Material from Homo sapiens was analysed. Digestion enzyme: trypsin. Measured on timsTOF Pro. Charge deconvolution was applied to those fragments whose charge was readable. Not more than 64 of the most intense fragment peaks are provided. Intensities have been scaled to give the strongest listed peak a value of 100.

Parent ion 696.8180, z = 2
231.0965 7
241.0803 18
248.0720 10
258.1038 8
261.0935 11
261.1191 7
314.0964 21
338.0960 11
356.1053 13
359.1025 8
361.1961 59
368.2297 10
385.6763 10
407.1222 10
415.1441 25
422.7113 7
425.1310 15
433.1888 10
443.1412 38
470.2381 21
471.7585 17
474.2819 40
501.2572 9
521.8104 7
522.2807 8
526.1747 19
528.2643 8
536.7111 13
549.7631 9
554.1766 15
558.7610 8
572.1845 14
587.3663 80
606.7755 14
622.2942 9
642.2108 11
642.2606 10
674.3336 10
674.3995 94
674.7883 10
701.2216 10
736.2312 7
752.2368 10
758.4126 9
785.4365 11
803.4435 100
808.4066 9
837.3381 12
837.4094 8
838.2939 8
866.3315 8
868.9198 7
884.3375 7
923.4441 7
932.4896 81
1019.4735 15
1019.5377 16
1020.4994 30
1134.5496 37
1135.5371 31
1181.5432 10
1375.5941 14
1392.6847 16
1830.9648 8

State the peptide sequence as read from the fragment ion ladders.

The neutral mass is 1391.621 Da for the 2+ precursor at m/z 696.8180.

y ions, from the C-terminus, starting at water plus a proton (19.018):
y2 361.1961: +342.1783 = a mass that would fit R + W
y3 474.2819: +113.0858 = L/I
y4 587.3663: +113.0844 = L/I
y5 674.3995: +87.0332 = S
y6 803.4435: +129.0440 = E
y7 932.4896: +129.0461 = E
y9 1134.5496: +202.0600 = a mass that would fit A + M, or D + S
Last y ion to MH+: 258.08 = a mass that would fit E + E

These steps get as far as (258.08 Da)(202.0600 Da)EESLL(342.1783 Da), leaving the gaps open. Read L as L or I.

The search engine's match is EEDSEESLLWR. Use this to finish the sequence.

The gap of 258.08 is EE, calculated 258.085.
The gap of 202.0600 is DS, calculated 202.059.
The gap of 342.1783 is WR, calculated 342.180.
The whole peptide comes to 1391.620 Da, against 1391.621 measured.

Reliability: 99%
Labelled peaks: a2 = 231.0965; b2-H2O = 241.0803; b3-H2O = 356.1053; y2 = 361.1961; b4-H2O = 443.1412; y3 = 474.2819; y8-H2O++ = 501.2572; y9-H2O++ = 558.7610; b5-H2O = 572.1845; y4 = 587.3663; y5 = 674.3995; b6-H2O = 701.2216; y6-H2O = 785.4365; y6 = 803.4435; y7 = 932.4896; y9 = 1134.5496